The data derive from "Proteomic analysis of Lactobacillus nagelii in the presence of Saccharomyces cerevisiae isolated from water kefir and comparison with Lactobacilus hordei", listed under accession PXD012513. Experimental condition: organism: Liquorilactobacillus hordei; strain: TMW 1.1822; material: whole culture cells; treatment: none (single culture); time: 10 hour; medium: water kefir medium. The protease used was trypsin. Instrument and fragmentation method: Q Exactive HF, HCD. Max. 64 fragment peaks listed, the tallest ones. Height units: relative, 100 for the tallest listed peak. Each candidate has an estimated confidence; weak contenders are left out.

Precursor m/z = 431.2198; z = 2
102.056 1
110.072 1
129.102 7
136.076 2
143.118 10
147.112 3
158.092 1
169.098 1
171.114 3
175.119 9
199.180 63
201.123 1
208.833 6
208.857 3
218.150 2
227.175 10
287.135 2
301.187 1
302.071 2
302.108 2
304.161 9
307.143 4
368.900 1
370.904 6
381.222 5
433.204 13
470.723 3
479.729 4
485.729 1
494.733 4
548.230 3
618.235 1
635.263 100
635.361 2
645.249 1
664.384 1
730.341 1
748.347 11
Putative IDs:
1) LISDEER | 99%
Calculated monoisotopic mass: 860.4240 Da
Matched intensity: 75%
Backbone bonds with an ion: 6 of 6
From protein: Enoyl-[acyl-carrier-protein] reductase [NADH] (BSQ49_03645, A0A3Q8C954)
Neutral mass: 860.425 Da
Marked peaks: 175.12 y1; 304.16 y2; 433.20 y3; 548.23 y4; 635.26 y5; 748.35 y6; 227.18 b2; 158.09 y1-17; 287.14 y2-17; 618.24 y5-17; 730.34 y6-18; 199.18 a2; 201.12 int IS; 102.06 E immonium